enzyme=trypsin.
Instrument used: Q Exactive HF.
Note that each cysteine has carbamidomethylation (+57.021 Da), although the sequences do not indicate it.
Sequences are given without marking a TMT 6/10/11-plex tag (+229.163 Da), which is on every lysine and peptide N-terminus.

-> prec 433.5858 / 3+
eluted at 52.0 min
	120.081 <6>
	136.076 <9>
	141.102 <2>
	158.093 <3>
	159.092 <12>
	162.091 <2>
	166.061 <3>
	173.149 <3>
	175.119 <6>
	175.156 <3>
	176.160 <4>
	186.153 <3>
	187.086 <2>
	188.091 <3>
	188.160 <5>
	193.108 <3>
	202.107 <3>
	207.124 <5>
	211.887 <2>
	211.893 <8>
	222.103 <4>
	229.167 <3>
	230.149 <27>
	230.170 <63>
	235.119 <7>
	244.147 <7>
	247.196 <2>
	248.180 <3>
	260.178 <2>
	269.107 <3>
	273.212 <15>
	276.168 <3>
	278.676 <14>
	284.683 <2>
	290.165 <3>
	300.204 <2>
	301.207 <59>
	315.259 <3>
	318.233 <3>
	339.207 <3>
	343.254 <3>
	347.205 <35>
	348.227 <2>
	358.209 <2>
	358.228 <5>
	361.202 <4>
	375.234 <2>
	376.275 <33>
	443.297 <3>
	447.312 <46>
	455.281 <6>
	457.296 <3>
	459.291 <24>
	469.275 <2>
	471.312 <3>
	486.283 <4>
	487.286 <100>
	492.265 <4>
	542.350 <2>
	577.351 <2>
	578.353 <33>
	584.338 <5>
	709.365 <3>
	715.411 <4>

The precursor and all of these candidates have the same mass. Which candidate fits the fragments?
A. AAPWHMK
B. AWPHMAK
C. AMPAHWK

B, namely AWPHMAK. Match counts for b and y ions: 2 for A, 9 for B and 2 for C.

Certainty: 99%
Assigned peaks:
- y1, 376.28
- y2, 447.31
- y3, 578.35
- y4, 715.41
- y4^2, 358.21
- b1, 301.21
- b2, 487.29
- b3, 584.34
- b4^2, 361.20
- b2-18, 469.28
- a1, 273.21
- a2, 459.29
- int(PH-28), 207.12
- int(PH), 235.12
- int(HM), 269.11
- immonium W, 159.09
- cleaved tag, 230.17